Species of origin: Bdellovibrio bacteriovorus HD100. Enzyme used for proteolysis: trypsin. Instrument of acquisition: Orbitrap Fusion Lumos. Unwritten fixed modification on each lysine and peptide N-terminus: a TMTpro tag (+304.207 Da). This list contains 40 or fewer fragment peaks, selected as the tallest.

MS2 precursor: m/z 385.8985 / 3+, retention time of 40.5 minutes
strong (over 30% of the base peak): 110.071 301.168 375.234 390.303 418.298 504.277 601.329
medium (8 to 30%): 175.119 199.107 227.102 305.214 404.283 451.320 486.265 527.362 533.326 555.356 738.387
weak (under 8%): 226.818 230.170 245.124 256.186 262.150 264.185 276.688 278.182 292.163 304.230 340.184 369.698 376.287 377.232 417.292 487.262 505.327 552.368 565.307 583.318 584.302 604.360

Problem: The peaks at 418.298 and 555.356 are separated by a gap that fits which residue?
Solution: A gap of 137.058 fits histidine (H), residue mass 137.059.

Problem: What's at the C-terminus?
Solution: That is arginine (R).

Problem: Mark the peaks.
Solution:
y1 +R 175.12
y2 +S 262.15
y3 +L 375.23
y4 +E 504.28
y5 +P 601.33
y5^2+ 301.17
y6 +H 738.39
y6^2+ 369.70
b1 +I 418.30
b2 +H 555.36
b2^2+ 278.18
y2-NH3 245.12
y4-H2O 486.27
y5-H2O 583.32
y5-NH3 584.30
y5-H2O^2+ 292.16
a1 390.30
a2 527.36
internal-PE-CO 199.11
internal-PE 227.10
internal-PEL 340.18
imm(H) 110.07
whole tag 305.21

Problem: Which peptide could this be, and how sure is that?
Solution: IHPELSR - very strong

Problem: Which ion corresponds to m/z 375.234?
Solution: What appears at m/z 375.234 is y3, namely the last 3 residues (LSR), charge 1+.